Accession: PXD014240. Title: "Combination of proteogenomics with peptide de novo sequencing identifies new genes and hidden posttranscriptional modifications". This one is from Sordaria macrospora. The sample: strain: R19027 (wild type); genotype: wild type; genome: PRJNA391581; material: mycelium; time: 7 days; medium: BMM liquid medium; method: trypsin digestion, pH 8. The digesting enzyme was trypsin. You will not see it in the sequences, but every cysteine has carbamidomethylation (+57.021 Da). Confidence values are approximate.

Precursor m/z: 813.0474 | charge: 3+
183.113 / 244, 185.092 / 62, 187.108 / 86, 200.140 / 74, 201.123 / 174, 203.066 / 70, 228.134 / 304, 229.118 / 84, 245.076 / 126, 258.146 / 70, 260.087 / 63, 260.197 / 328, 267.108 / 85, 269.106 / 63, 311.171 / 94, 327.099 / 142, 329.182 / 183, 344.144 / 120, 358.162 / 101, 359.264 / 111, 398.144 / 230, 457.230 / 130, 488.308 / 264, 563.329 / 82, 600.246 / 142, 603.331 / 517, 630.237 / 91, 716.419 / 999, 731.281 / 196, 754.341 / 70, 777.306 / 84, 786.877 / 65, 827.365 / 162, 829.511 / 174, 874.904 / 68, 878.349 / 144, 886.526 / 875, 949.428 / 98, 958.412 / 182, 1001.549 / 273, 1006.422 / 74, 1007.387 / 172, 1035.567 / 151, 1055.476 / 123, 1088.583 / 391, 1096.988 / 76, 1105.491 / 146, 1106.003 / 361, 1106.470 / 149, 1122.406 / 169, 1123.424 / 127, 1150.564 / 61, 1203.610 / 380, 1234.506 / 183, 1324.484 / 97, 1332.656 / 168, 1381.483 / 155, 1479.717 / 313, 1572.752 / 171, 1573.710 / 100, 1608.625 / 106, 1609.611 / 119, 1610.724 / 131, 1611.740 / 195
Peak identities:
| m/z | ion |
|---|---|
| 183.113 | internal VT-H2O |
| 200.140 | a_3 |
| 201.123 | internal VT |
| 203.066 | internal DS |
| 228.134 | b_3 |
| 229.118 | internal LD |
| 245.076 | internal ED |
| 258.146 | internal GVT |
| 260.087 | internal SN(deam)G |
| 260.197 | y_2 |
| 267.108 | internal EH |
| 269.106 | internal HM |
| 311.171 | b_4-H2O |
| 329.182 | b_4 |
| 344.144 | internal DEV |
| 358.162 | internal LDE |
| 359.264 | y_3 |
| 457.230 | internal LDEV |
| 488.308 | y_4 |
| 603.331 | y_5 |
| 716.419 | y_6 |
| 827.365 | b_8 |
| 829.511 | y_7 |
| 886.526 | y_8 |
| 958.412 | b_9 |
| 1001.549 | y_9 |
| 1088.583 | y_10 |
| 1096.988 | y_19-NH3^2 |
| 1105.491 | b_10 |
| 1203.610 | y_11 |
| 1332.656 | y_12 |
| 1479.717 | y_13 |
| 1608.625 | b_15 |
Sequence: AGVTTMEHMFEDSN(deam)GLLDEVLK
Certainty: firm
Also possible: nothing close
Mods: deamidation on N14
Molecular formula: C104H165N25O38S2
Monoisotopic mass: 2436.1189 Da
Error: +0.6 ppm
Matched intensity: 65%
Backbone bonds with an ion: 15 of 21
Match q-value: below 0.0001
Protein's organism: Sordaria macrospora
Order not fixed by the main ion series: A1-V3, T5-H8, L21-K22